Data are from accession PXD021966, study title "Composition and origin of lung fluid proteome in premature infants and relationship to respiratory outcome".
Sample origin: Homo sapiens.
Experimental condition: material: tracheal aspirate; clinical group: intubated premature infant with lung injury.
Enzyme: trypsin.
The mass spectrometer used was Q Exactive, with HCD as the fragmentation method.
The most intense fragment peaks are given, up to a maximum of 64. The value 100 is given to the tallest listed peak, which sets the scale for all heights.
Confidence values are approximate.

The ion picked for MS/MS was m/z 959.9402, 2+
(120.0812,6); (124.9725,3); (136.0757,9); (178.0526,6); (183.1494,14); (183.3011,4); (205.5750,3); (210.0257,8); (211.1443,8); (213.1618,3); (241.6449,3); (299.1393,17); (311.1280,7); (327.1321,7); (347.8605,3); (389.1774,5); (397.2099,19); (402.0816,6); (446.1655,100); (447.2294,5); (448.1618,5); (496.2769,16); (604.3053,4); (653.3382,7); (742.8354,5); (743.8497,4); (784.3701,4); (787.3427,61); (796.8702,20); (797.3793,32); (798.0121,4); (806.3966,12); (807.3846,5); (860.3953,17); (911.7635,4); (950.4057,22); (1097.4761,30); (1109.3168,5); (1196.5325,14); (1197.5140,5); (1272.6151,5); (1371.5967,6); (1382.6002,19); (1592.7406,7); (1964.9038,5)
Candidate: YYPLGEVFYPGPECER 0.90
Chemical formula: C90H123N19O26S | Bonds covered: 6 of 15 | Order taken from the database: P3-L4, G5-E6, P10-R16
Ions assigned: {"787.3427": "y7", "797.3793": "y14++ 13C", "1097.4761": "y9", "950.4057": "y8", "796.8702": "y14++", "1382.6002": "y12", "397.2099": "int. PLGE", "299.1393": "a2", "496.2769": "int. PLGEV", "1196.5325": "y10", "136.0757": "Imm-Y", "1592.7406": "y14", "327.1321": "b2", "120.0812": "Imm-F"}